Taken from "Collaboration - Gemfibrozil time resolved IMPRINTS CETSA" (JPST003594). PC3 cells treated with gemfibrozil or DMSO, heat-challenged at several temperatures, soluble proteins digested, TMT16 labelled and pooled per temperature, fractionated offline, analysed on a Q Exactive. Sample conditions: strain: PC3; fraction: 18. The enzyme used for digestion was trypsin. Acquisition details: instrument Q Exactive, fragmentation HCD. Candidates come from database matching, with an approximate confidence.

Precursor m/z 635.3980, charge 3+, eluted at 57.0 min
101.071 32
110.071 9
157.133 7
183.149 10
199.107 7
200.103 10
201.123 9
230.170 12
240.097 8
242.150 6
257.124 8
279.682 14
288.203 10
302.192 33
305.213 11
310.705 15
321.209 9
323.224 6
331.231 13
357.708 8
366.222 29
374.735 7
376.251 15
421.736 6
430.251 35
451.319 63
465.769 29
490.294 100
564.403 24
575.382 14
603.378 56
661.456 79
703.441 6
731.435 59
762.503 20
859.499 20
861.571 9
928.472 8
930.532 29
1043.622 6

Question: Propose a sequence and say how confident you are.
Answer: [TMTpro]-ANLQQAIVTPLK[TMTpro] (very strong)

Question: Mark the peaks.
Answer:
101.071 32 immonium Q
110.071 9 ?
157.133 7 ?
183.149 10 ?
199.107 7 internal TP
200.103 10 internal QA
201.123 9 internal VT
230.170 12 ?
240.097 8 ?
242.150 6 internal LQ
257.124 8 internal QQ
279.682 14 ?
288.203 10 ?
302.192 33 ?
305.213 11 whole tag
310.705 15 ?
321.209 9 ?
323.224 6 ?
331.231 13 y3²⁺
357.708 8 ?
366.222 29 ?
374.735 7 ?
376.251 15 b1
421.736 6 ?
430.251 35 ?
451.319 63 y1
465.769 29 ?
490.294 100 b2
564.403 24 y2
575.382 14 a3
603.378 56 b3
661.456 79 y3
703.441 6 a4
731.435 59 b4
762.503 20 y4
859.499 20 b5
861.571 9 y5
928.472 8 ?
930.532 29 b6
1043.622 6 b7

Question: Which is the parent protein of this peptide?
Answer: Targeting protein for Xklp2 (TPX2, Q9ULW0), residues 64 to 75.